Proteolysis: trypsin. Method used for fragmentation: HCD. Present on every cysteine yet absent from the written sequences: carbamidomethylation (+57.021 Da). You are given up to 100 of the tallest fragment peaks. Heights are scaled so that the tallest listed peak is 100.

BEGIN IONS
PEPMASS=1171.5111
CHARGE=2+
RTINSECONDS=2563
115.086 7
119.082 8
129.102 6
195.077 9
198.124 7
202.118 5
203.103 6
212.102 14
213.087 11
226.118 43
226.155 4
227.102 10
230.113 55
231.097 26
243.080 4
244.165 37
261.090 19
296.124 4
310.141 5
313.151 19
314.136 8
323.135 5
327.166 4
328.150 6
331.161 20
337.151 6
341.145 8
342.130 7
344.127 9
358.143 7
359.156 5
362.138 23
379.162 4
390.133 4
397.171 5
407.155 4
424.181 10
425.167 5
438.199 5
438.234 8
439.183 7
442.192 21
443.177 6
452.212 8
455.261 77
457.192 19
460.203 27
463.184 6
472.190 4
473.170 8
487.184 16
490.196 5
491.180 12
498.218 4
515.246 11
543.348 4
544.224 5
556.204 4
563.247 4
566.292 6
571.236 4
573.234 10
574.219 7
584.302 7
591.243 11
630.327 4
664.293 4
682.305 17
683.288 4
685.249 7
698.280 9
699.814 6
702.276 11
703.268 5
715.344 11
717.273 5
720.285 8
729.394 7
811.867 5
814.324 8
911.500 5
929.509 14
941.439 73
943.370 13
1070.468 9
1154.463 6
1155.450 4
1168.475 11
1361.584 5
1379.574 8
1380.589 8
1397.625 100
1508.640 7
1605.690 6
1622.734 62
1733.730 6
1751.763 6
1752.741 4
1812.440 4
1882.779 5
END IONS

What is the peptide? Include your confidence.
TQTEMEPQPETEPEMEPNPK [0.99]

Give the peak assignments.
| m/z | ion |
|---|---|
| 129.102 | y1-H2O |
| 198.124 | int(PQ-CO) |
| 202.118 | a2 |
| 203.103 | int(TE-CO) |
| 212.102 | b2-H2O |
| 213.087 | b2-NH3 |
| 226.118 | int(PQ) |
| 226.155 | y2-H2O |
| 227.102 | int(EP) |
| 230.113 | b2 |
| 231.097 | int(TE) |
| 243.080 | int(EM-H2O) |
| 244.165 | y2 |
| 261.090 | int(EM) |
| 310.141 | int(PET-H2O) |
| 313.151 | b3-H2O |
| 314.136 | b3-NH3 |
| 323.135 | int(EPN-H2O) |
| 328.150 | int(PET) |
| 331.161 | b3 |
| 341.145 | int(EPN) |
| 344.127 | int(TEM-H2O) |
| 358.143 | int(MEP) |
| 359.156 | int(QTE) |
| 362.138 | int(TEM) |
| 390.133 | int(EME) |
| 438.199 | int(EPNP) |
| 438.234 | y4-NH3 |
| 442.192 | b4-H2O |
| 443.177 | b4-NH3 |
| 452.212 | int(EPQP) |
| 455.261 | y4 |
| 457.192 | int(PETE) |
| 460.203 | b4 |
| 487.184 | int(EMEP) |
| 490.196 | int(QTEM) |
| 491.180 | int(TEME) |
| 563.247 | a5 |
| 566.292 | y5-H2O |
| 573.234 | b5-H2O |
| 574.219 | b5-NH3 |
| 584.302 | y5 |
| 591.243 | b5 |
| 682.305 | int(PQPETE) |
| 683.288 | int(PETEPE) |
| 698.280 | int(PEMEPN) |
| 702.276 | b6-H2O |
| 715.344 | y6 |
| 720.285 | b6 |
| 811.867 | y14^2 |
| 941.439 | y8 |
| 1154.463 | b10-NH3 |
| 1380.589 | y12-NH3 |
| 1397.625 | y12 |
| 1622.734 | y14 |
| 1751.763 | y15 |